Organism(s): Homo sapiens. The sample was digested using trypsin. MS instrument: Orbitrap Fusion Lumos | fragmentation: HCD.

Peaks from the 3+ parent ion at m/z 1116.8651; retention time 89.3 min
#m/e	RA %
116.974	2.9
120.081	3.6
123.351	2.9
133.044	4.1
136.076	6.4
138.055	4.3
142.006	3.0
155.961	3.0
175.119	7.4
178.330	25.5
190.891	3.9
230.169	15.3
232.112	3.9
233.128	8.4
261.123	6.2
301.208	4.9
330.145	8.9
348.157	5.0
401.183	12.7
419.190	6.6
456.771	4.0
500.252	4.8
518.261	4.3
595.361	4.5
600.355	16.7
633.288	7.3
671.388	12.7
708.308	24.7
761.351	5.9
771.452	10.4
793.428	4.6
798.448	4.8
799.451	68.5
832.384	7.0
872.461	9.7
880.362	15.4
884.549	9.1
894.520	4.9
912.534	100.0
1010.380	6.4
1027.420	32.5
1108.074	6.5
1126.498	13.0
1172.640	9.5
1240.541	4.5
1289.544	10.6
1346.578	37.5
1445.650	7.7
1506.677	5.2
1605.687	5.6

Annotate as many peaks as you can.
175.119 = y1 +R | 708.308 = y6 | 880.362 = y8 +GD | 1027.420 = y9 +F | 1126.498 = y10 +V | 1289.544 = y11 +Y | 1346.578 = y12 +G | 1445.650 = y13 +V | 1605.687 = y14 +C[+57.0215] | 301.208 = b1 +[+229.1629]-A | 600.355 = b4 +LAD | 671.388 = b5 +A | 799.451 = b6 +Q | 912.534 = b7 +I | 1172.640 = b9 +PY | 1010.380 = y9-NH3 | 894.520 = b7-H2O | 771.452 = a6 | 233.128 = int(PY-CO) | 261.123 = int(PY) | 330.145 = int(PYS-H2O) | 348.157 = int(PYS) | 419.190 = int(PYSA) | 518.261 = int(PYSAV) | 633.288 = int(PYSAVD) | 120.081 = immonium F | 133.044 = immonium C(cam) | 136.076 = immonium Y | 230.169 = intact tag

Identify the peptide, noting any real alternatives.
[+229.1629]-ALADAQIPYSAVDQAC[+57.0215]VGYVFGDSTC[+57.0215]GQR [confident, 99%]

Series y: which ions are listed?
y1, y6, y8, y9, y10, y11, y12, y13 and y14.

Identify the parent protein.
Sterol carrier protein 2 (SCP2, P22307), residues 46 to 74.